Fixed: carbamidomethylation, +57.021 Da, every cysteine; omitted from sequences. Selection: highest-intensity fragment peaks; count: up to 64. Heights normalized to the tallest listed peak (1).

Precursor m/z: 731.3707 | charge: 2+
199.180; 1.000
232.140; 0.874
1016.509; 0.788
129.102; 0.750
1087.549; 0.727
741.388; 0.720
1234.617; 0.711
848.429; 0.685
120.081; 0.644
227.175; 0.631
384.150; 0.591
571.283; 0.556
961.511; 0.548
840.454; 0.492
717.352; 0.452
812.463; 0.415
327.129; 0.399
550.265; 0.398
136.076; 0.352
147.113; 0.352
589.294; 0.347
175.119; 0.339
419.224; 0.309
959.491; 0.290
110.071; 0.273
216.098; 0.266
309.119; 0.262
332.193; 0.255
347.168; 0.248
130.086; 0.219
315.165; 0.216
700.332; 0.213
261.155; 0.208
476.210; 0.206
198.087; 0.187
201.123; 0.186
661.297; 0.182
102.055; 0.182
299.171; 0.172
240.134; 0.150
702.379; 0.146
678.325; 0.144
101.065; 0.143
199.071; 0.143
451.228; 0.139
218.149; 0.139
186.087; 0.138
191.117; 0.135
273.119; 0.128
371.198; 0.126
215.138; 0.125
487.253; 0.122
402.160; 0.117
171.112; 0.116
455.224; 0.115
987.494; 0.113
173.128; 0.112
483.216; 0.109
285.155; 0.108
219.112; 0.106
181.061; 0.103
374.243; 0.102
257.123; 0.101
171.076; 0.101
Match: ESQGVIGLQMGTNK
Match probability: 0.99
Alternatives: none
Modified residues: none; Calculated monoisotopic mass: 1460.7293 Da; Mass error: -1.7 ppm; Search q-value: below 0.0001
What each peak is:
  147.113 y1
  261.155 y2
  419.224 y4
  550.265 y5
  678.325 y6
  848.429 y8
  961.511 y9
  402.160 b4
  129.102 y1-H2O
  130.086 y1-NH3
  661.297 y6-NH3
  199.071 b2-H2O
  327.129 b3-H2O
  384.150 b4-H2O
  483.216 b5-H2O
  102.055 a1
  273.119 internal SQG
  285.155 internal QGV
  299.171 internal GLQ

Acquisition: This sample is of Schistosoma mansoni origin. Experimental condition: material: male posterior third (back end); time: adult, 45 days after mouse infection; sex: male. Proteins were cut into peptides with trypsin.